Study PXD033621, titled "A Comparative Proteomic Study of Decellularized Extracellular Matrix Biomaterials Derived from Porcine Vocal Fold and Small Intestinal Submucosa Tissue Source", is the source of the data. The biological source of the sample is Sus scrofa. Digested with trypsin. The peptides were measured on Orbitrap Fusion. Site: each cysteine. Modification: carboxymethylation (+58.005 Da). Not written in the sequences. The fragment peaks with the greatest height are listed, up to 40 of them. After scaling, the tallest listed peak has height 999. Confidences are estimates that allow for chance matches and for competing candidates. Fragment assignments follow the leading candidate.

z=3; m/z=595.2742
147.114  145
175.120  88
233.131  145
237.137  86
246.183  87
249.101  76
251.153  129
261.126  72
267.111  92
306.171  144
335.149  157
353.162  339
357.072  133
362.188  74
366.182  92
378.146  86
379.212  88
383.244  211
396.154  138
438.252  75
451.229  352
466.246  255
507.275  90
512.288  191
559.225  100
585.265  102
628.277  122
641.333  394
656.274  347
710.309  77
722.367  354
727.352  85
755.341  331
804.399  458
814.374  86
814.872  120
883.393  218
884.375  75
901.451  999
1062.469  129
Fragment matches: 147.114 y1, 233.131 int PY-CO, 237.137 int HV, 246.183 y2, 249.101 int EH-H2O, 251.153 int HL, 261.126 int PY, 267.111 int EH, 335.149 b3-H2O, 353.162 b3, 366.182 int EHV, 378.146 int EEH-H2O, 379.212 int QHL, 383.244 y3, 396.154 int EEH, 438.252 a4, 451.229 y7 2+, 466.246 b4, 507.275 int QHLQ, 512.288 y4, 559.225 int YEEH, 641.333 y5, 656.274 int PYEEH, 722.367 b6, 755.341 int PYEEHV, 804.399 y6, 901.451 y7, 1062.469 y8
Interpretation: SQHLQQCPYEEHVK
Estimated probability: 99%
Lower-ranked matches: none close
PTMs: only the fixed ones
Precursor error: +0.7 ppm
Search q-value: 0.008
Termini: one end was not made by the enzyme
Order not fixed by the main ion series: S1-H3